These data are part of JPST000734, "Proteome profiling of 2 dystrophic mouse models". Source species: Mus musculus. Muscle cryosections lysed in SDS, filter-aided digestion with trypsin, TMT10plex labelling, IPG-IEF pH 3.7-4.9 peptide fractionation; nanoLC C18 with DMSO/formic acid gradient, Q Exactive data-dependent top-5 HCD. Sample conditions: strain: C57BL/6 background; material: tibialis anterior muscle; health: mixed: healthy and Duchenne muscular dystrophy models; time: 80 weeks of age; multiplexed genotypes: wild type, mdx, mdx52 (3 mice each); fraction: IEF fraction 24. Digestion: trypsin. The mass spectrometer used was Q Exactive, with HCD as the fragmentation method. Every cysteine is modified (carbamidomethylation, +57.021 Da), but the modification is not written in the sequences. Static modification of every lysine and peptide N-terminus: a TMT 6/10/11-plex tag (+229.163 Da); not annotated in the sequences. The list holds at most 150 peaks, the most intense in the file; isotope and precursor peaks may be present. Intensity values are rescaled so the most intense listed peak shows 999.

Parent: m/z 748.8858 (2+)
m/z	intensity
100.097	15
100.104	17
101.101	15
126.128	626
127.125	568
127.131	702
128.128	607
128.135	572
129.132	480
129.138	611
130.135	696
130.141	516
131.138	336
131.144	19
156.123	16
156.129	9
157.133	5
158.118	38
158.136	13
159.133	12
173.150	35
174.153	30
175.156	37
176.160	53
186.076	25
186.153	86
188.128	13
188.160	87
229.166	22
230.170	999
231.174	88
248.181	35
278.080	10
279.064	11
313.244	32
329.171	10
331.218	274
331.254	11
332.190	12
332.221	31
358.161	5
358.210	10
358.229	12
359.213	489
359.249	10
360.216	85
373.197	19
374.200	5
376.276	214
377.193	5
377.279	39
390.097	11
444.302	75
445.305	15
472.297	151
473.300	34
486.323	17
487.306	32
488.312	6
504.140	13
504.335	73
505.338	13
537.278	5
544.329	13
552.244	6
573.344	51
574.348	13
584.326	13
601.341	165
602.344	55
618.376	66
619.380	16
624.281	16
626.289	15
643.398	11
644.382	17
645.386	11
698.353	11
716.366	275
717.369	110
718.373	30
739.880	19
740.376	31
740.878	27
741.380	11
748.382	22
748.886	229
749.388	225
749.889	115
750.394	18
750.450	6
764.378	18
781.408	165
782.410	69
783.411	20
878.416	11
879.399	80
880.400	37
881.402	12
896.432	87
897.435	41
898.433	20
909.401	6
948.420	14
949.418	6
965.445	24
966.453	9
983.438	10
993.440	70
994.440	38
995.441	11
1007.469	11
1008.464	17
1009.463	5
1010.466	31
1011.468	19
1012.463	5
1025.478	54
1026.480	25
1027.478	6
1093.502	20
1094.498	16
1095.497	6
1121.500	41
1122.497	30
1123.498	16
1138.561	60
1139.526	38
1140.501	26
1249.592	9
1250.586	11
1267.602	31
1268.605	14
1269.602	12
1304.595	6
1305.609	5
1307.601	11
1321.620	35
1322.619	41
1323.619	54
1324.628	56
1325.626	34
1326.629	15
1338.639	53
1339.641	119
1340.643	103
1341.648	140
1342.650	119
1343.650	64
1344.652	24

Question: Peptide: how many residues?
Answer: Residues: 8.

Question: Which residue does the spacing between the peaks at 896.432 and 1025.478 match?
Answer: Gap: 129.046 | Match: glutamate (E) | Residue mass: 129.043

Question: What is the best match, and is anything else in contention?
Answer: ELEDM(diox)NQK 0.90

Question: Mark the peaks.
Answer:
230.170 → whole tag
127.131 → reporter
130.135 → reporter
126.128 → reporter
129.138 → reporter
128.128 → reporter
128.135 → reporter
127.125 → reporter
130.141 → reporter
359.213 → b1
129.132 → reporter
131.138 → reporter
716.366 → b4
331.218 → a1
748.886 → parent 2+
749.388 → parent 2+ iso1
376.276 → y1
781.408 → y4
601.341 → b3
472.297 → b2
749.889 → parent 2+ iso2
717.369 → b4 iso1
231.174 → whole tag iso1
896.432 → y5
360.216 → b1 iso1
879.399 → b5
444.302 → a2
504.335 → y2
993.440 → b6
782.410 → y4 iso1
618.376 → y3
1138.561 → y7
602.344 → b3 iso1
1025.478 → y6
573.344 → a3
1121.500 → b7
897.435 → y5 iso1
377.279 → y1 iso1
994.440 → b6 iso1
880.400 → b5 iso1
473.300 → b2 iso1
487.306 → y2-NH3
332.221 → a1 iso1
740.376 → parent-NH3 2+
718.373 → b4 iso2
1122.497 → b7 iso1
740.878 → parent-NH3 2+ iso1
1026.480 → y6 iso1
965.445 → a6
783.411 → y4 iso2
898.433 → y5 iso2
1093.502 → a7
739.880 → parent-H2O 2+
131.144 → reporter
750.394 → parent 2+ iso3
764.378 → y4-NH3
486.323 → y2-H2O
619.380 → y3 iso1
1094.498 → a7 iso1
1123.498 → b7 iso2
445.305 → a2 iso1
574.348 → a3 iso1
505.338 → y2 iso1
881.402 → b5 iso2
995.441 → b6 iso2
279.064 → internal DM(diox)
878.416 → y5-H2O
1007.469 → y6-H2O
741.380 → parent-NH3 2+ iso2
698.353 → b4-H2O
278.080 → internal M(diox)N
359.249 → y1-NH3
966.453 → a6 iso1
488.312 → y2-NH3 iso1
1095.497 → a7 iso2
1027.478 → y6 iso2
358.161 → internal LED

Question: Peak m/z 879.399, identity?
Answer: At m/z 879.399 the ion is b5, which denotes the first 5 residues (ELEDM), charge 1+.

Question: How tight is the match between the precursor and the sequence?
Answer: Computed m/z 748.8870, giving -1.6 ppm error.